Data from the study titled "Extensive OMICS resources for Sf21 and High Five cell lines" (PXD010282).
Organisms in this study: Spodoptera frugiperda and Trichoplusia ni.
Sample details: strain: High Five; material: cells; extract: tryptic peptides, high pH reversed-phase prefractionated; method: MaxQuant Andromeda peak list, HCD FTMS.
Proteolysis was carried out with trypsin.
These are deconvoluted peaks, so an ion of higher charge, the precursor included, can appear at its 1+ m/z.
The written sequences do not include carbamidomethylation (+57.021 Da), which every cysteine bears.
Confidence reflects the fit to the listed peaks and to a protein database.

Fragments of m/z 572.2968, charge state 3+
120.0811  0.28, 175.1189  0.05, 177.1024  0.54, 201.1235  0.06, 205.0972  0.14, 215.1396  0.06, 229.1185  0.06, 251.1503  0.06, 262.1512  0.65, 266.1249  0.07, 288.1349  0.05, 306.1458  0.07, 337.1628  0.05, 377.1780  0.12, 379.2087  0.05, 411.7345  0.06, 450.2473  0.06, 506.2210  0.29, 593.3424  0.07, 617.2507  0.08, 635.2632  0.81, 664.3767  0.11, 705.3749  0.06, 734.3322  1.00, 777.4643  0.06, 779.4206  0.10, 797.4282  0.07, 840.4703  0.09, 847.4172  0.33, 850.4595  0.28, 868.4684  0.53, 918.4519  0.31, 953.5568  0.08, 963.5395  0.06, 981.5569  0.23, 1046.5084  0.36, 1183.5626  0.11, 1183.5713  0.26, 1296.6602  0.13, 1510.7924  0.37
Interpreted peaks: 175.1189 [y1], 262.1512 [y2], 377.1780 [y3], 506.2210 [y4], 635.2632 [y5], 734.3322 [y6], 847.4172 [y7], 918.4519 [y8], 1046.5084 [y9], 1183.5713 [y10], 1296.6602 [y11], 705.3749 [y12²⁺], 1510.7924 [y13], 205.0972 [b2], 306.1458 [b3], 797.4282 [b7], 868.4684 [b8], 981.5569 [b9], 617.2507 [y5-H2O], 288.1349 [b3-H2O], 779.4206 [b7-H2O], 850.4595 [b8-H2O], 963.5395 [b9-H2O], 177.1024 [a2], 840.4703 [a8], 953.5568 [a9], 201.1235 [internal VE-CO], 215.1396 [internal TL], 229.1185 [internal VE], 251.1503 [internal LH], 266.1249 [internal HQ], 337.1628 [internal HQA], 379.2087 [internal LHQ], 450.2473 [internal LHQA], 120.0811 [imm. F]
What it could be: {"GFTLLHQAIVEEDSR": "very strong"}
Mods: none
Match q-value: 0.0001